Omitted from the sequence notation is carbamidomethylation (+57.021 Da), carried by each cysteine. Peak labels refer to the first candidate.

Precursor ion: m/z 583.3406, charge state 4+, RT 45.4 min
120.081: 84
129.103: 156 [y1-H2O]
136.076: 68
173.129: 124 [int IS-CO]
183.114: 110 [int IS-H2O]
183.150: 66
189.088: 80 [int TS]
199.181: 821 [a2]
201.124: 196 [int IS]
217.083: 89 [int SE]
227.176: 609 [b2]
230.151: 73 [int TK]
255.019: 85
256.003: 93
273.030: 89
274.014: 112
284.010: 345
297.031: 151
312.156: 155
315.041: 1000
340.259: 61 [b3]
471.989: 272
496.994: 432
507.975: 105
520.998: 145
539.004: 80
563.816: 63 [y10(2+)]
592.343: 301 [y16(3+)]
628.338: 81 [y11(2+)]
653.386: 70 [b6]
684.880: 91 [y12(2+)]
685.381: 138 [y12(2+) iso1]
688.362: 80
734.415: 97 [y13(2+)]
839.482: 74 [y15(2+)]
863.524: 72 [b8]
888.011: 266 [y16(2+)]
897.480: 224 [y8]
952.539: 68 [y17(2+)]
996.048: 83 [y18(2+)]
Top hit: LLISEPPIVLETKPLSQTSHK
Probability: 0.99
Molecular formula: C106H180N26O32
Monoisotopic mass: 2329.3257 Da
Intensity explained: 54%
Bonds covered: 10 of 20
Protein's organism: Homo sapiens
Neutral mass: 2329.333 Da

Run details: This sample is of Homo sapiens origin. MS/MS fragmentation: HCD.